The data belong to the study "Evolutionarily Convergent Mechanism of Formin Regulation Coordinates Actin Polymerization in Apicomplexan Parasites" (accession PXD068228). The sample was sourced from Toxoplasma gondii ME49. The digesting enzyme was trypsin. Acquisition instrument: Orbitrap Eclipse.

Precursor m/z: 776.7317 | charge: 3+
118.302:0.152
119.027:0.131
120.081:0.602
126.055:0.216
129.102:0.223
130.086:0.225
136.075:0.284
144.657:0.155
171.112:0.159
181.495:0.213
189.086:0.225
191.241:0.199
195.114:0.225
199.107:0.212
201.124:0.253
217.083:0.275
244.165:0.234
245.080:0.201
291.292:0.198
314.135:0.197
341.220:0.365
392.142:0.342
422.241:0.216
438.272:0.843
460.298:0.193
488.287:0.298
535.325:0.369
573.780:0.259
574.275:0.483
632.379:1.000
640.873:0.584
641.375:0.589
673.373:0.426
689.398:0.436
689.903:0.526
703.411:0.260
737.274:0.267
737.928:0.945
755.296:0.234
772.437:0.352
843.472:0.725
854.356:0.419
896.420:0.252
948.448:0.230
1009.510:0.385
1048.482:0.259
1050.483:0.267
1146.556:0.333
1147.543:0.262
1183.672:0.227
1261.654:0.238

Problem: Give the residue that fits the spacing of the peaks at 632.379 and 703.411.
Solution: Measured gap 71.032 versus residue mass 71.037: a match to alanine (A).

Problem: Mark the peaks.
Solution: 244.165 y2 +PK; 341.220 y3 +P; 171.112 y3^2; 438.272 y4 +P; 535.325 y5 +P; 632.379 y6 +P; 703.411 y7 +A; 1183.672 y13; 640.873 y14^2 +P; 689.398 y15^2 +P; 737.928 y16^2 +P; 217.083 b2 +SE; 755.296 b6; 854.356 b7 +V; 1048.482 b9 +PP; 129.102 y1-H2O; 130.086 y1-NH3; 737.274 b6-H2O; 189.086 a2; 195.114 internal-PP; 488.287 internal-PPPPV; 120.081 immonium F; 641.375 y14^2 isotope; 689.903 y15^2 isotope

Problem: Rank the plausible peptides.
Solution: SEFDEFVPPPPVGGAVAPPPPPK, highly likely, 90%

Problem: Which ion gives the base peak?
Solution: It is y6 at m/z 632.379: the last 6 residues (PPPPPK), charge 1+.

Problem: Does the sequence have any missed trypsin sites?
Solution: Count: 0.